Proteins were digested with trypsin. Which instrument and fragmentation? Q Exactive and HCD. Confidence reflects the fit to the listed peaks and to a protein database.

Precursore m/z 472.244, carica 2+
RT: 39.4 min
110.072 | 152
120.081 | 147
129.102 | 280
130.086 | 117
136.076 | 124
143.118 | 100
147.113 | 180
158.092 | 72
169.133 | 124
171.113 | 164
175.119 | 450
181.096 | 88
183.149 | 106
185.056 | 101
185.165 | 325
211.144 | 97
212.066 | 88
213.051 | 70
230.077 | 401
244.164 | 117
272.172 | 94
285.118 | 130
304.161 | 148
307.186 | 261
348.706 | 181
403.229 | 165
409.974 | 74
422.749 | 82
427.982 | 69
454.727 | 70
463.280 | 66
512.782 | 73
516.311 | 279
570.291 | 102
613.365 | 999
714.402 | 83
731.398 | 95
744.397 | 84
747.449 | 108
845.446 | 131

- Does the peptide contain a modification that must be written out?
  No, nothing to report.

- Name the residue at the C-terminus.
  R, that is, arginine.

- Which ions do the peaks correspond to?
  y1-NH3 158.092
y1 175.119
internal PL-CO 183.149
internal PL 211.144
b2-H2O 212.066
b2-NH3 213.051
b2 230.077
y2 304.161
y5²⁺ 307.186
y6-H2O²⁺ 348.706
y3 403.229
y4 516.311
y5 613.365

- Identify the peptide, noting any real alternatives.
  DNTPLVER (99%)

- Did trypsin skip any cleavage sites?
  None were missed.

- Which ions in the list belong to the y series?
  y1, y2, y3, y4 and y5.